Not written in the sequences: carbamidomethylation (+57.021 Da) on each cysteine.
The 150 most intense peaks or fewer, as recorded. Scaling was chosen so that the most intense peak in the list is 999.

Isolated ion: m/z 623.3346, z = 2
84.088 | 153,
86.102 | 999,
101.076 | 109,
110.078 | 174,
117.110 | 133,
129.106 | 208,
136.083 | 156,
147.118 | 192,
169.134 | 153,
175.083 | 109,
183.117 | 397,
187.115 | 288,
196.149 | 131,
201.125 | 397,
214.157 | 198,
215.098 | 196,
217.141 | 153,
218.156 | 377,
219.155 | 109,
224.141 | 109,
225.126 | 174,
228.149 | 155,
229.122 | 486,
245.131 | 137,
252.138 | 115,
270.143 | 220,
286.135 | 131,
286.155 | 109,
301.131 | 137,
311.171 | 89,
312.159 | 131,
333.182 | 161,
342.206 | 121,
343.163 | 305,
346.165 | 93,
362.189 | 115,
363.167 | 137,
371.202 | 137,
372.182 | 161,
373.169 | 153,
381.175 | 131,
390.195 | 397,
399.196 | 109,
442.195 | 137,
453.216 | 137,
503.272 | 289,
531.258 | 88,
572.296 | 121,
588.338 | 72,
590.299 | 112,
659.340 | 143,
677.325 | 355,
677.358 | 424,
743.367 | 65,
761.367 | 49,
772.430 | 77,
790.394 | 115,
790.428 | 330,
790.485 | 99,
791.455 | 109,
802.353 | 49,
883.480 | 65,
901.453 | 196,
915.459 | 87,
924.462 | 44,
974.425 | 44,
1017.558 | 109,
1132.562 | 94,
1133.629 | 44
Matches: {"IDVQISSIGDAK": "secure, 99%"}
Modifications: none | Monoisotopic mass: 1244.6612 Da | Bonds covered: 10 of 11 | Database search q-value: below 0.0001 | Source protein: Flagellar P-ring protein (flgI, A0ABD7CBP7) | Organism: Helicobacter pylori | Neutral mass: 1244.655 Da
Marked peaks: 147.118 y1 | 201.125 a2 | 218.156 y2 | 229.122 b2 | 286.135 internal IGD | 333.182 y3 | 343.163 internal DVQ | 372.182 y4-18 | 373.169 y4-17 | 390.195 y4 | 503.272 y5 | 572.296 y6-18 | 590.299 y6 | 659.340 y7-18 | 677.358 y7 | 743.367 b7 | 772.430 y8-18 | 790.428 y8 | 901.453 y9-17 | 1017.558 y10 | 1132.562 y11

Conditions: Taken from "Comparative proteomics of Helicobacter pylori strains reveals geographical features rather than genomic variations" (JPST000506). The peptides come from proteins digested with trypsin.